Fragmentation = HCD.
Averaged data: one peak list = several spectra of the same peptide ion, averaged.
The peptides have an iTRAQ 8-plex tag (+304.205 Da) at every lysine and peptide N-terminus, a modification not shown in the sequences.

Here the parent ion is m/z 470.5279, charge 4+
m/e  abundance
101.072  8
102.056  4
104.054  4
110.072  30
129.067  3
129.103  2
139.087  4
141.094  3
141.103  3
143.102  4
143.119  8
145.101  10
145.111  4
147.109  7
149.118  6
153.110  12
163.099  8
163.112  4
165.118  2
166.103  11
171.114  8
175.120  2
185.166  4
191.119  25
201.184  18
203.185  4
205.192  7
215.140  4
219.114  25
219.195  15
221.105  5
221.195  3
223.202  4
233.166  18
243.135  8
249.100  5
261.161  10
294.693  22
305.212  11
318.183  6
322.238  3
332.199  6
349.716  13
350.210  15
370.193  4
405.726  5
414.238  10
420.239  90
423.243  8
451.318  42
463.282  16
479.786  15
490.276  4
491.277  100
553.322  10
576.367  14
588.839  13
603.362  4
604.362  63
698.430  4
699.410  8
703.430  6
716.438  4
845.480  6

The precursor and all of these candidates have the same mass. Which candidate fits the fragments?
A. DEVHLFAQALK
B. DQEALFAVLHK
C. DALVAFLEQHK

Answer: C

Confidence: 99%
Peak annotations: b2 at 491.277, b1 at 420.239, b3 at 604.362, y1 at 451.318, imm H at 110.072, int AF-CO at 191.119, int AF at 219.114, y2++ at 294.693, int FL-CO at 233.166, a2 at 463.282, y5++ at 479.786, y3-NH3++ at 350.210, a3 at 576.367, y7++ at 588.839, cleaved tag at 305.212, y4-H2O++ at 414.238, y6++ at 553.322, int FL at 261.161, int LE at 243.135, y4++ at 423.243, imm Q at 101.072, y3-NH3 at 699.410, int VA-CO at 143.119, int VA at 171.114, y4 at 845.480, int VAF at 318.183, b4 at 703.430, int AFL at 332.199, int LE-CO at 215.140, y3-H2O at 698.430, y3 at 716.438, imm E at 102.056